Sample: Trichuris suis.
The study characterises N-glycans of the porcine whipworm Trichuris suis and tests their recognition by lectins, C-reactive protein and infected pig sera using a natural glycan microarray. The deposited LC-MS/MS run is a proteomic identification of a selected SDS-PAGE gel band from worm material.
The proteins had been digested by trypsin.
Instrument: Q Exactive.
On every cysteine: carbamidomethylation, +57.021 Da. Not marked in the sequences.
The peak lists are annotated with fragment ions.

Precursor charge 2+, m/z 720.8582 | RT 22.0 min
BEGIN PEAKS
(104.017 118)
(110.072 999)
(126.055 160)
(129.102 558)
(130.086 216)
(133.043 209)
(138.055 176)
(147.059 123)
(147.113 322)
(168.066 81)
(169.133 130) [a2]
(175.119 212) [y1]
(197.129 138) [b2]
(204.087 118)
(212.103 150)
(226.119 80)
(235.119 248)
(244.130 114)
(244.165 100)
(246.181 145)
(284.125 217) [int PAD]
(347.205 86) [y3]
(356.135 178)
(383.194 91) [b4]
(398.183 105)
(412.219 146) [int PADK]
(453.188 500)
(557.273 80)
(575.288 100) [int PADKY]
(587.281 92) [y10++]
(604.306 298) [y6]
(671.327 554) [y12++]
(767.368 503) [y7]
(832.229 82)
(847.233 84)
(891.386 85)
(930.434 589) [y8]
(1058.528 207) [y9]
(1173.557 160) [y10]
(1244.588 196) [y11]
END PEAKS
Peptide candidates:
1. VPADKYYGAQ[Deamidated]TAR (fairly confident, 95%)
Explained intensity: 43%
Precursor neutral mass: 1439.702 Da
Residues the ladder does not order: G8-Q10, T11-A12